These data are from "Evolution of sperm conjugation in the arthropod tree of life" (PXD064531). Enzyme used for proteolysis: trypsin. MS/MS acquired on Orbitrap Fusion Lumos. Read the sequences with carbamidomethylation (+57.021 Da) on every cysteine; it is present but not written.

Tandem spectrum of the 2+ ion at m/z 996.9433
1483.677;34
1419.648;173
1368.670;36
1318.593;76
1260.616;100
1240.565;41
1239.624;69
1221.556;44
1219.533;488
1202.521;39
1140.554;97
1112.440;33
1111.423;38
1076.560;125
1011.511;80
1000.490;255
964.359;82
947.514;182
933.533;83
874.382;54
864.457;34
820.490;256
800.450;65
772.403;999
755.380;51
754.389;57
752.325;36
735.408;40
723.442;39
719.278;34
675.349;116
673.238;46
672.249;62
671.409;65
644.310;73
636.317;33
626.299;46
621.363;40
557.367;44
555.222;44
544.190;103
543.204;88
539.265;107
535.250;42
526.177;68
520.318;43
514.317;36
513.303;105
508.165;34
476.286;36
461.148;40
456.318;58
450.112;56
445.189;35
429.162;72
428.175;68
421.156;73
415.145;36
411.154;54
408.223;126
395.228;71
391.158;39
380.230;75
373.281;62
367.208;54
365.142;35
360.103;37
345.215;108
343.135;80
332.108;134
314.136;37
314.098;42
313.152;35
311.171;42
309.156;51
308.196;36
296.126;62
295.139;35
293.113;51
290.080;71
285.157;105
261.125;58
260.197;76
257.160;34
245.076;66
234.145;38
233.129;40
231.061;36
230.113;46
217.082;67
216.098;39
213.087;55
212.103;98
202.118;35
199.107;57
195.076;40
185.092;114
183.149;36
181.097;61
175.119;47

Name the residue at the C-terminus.
K = lysine.

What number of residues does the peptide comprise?
16 residues long.

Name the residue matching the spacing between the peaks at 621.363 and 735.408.
Here the gap is 114.045, a match for asparagine (N) with its residue mass of 114.043.

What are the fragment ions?
y8-64: 947.51
y9-64: 1076.56
b5-17: 544.19
b2-18: 212.10
y9: 1140.55
b5-18: 543.20
b8-18: 964.36
y8: 1011.51
y2: 260.20
b4-17: 429.16
y10-64: 1239.62
b4-18: 428.18
y7-64: 800.45
y6-64: 671.41
y3: 373.28
b6-18: 672.25
y4-64: 456.32
b2-17: 213.09
b2: 230.11
b6-17: 673.24
y5-64: 557.37
y4: 520.32
y5: 621.36
y6: 735.41
b9-18: 1111.42
b3-17: 314.14
y11-64: 1368.67
b3-18: 313.15
a2: 202.12
y7: 864.46

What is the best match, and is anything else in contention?
QTTDDEYEFENTM[Oxidation]LLK
Probability correct: 99%

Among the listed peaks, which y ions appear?
y2, y3, y4, y5, y6, y7, y8 and y9.

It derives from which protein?
Uncharacterized protein (g.37678, A0A1B6F2Y0, Cuerna arida), residues 318 to 333.

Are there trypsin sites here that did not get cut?
No.

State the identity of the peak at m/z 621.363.
You are looking at y5 at m/z 621.363, which corresponds to the last 5 residues (TMLLK), charge 1+.